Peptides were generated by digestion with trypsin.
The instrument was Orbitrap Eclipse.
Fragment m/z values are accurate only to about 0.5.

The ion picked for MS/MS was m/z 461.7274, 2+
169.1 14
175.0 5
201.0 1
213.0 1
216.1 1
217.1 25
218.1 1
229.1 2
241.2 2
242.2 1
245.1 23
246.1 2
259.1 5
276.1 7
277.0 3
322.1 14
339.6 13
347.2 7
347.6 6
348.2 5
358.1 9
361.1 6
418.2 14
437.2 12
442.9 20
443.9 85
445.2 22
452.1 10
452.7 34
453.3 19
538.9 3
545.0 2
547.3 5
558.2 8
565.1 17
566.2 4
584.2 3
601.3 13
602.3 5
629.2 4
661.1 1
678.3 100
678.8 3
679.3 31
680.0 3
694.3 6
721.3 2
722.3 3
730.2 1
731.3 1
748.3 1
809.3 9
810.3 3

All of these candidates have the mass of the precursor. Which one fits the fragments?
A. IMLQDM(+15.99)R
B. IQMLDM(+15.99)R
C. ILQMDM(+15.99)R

A

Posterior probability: 99%
Fragment assignments: 678.3 [y5+], 452.7 [parent-H2O++], 217.1 [a2+], 245.1 [b2+], 565.1 [y4+], 322.1 [y2+], 339.6 [y5++], 601.3 [b5+], 437.2 [y3+], 809.3 [y6+], 358.1 [b3+], 602.3 [b5+ isotope], 547.3 [y4-H2O+], 175.0 [y1+], 566.2 [y4+ isotope], 810.3 [y6+ isotope], 584.2 [b5-NH3+], 748.3 [b6+], 731.3 [b6-NH3+]